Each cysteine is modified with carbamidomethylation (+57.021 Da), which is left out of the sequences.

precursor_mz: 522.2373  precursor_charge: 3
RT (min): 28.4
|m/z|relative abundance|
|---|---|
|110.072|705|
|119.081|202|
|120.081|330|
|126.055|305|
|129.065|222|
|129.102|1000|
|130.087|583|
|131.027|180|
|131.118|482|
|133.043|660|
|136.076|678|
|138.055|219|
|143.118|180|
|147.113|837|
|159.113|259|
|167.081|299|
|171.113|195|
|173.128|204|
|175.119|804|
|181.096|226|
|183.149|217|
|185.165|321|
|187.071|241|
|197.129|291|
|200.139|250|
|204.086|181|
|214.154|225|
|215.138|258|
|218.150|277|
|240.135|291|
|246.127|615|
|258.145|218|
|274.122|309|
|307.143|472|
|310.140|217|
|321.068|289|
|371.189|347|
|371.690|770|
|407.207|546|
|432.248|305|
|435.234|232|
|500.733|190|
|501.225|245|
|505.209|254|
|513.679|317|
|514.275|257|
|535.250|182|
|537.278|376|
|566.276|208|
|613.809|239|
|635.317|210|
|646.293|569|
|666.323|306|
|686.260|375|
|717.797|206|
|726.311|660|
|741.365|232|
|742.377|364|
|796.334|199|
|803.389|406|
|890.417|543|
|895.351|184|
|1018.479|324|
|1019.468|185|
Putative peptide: ICCIQSHEAYQR
Certainty: near certain
Other possibilities: none found
Share of listed intensity explained: 35% | Backbone bonds with an ion: 9 of 11 | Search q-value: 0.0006 | Species: Giardia intestinalis | Precursor neutral mass: 1563.690 Da
Fragment ions: 110.072: H immonium; 133.043: C(cam) immonium; 136.076: Y immonium; 175.119: y1; 246.127: a2; 274.122: b2; 500.733: y8-H2O++; 501.225: y8-NH3++; 537.278: y4; 566.276: y9++; 646.293: y10++; 666.323: y5; 717.797: y11-NH3++; 726.311: y11++; 803.389: y6; 890.417: y7; 1018.479: y8

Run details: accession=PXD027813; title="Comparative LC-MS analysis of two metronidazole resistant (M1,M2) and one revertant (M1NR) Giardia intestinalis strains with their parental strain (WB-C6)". Sample from Giardia lamblia ATCC 50803. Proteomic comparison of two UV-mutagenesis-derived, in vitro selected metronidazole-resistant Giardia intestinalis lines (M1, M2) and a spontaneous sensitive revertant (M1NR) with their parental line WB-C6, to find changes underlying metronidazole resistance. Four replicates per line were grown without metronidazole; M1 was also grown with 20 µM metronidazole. Experimental condition: material: trophozoite cells; medium: TYI-S-33; strain: WB-C6; genotype: parental, metronidazole sensitive. Protease for the digest: trypsin. Instrument = Q Exactive Plus; fragmentation = HCD.